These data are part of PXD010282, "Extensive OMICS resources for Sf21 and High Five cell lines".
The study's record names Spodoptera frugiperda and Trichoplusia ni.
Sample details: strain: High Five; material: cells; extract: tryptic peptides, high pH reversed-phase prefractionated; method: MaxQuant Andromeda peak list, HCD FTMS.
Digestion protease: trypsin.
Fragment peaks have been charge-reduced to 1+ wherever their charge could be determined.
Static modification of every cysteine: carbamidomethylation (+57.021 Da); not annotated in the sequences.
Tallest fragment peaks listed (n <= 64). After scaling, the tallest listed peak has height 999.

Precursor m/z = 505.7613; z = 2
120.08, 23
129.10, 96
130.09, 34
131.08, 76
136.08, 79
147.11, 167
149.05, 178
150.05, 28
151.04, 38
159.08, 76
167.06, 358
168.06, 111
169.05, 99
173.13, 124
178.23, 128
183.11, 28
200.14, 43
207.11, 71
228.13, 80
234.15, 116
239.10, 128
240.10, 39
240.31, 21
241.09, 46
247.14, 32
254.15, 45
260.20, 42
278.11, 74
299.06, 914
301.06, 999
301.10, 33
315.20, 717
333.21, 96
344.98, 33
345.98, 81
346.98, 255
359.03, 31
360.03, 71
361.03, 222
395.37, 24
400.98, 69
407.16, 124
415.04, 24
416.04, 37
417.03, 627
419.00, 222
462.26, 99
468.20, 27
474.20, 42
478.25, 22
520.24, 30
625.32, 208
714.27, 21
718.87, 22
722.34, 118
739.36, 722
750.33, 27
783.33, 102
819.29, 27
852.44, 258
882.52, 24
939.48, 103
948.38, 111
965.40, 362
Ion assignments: 129.10 [y1-H2O], 130.09 [y1-NH3], 131.08 [a2], 136.08 [imm. Y], 147.11 [y1], 159.08 [b2], 234.15 [y2], 254.15 [b3-H2O], 315.20 [y3-H2O], 333.21 [y3], 407.16 [int NYE], 462.26 [y4], 520.24 [int INYE], 625.32 [y5], 722.34 [y6-NH3], 739.36 [y6], 852.44 [y7], 939.48 [y8]
Top candidate: ASINYEVSK (0.99)
Molecular formula: C44H71N11O16; Calculated mass: 1009.5080 Da; Precursor mass error: +0.0 ppm; Share of listed intensity explained: 34%; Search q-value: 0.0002; Precursor neutral mass: 1009.508 Da; Order not fixed by the main ion series: none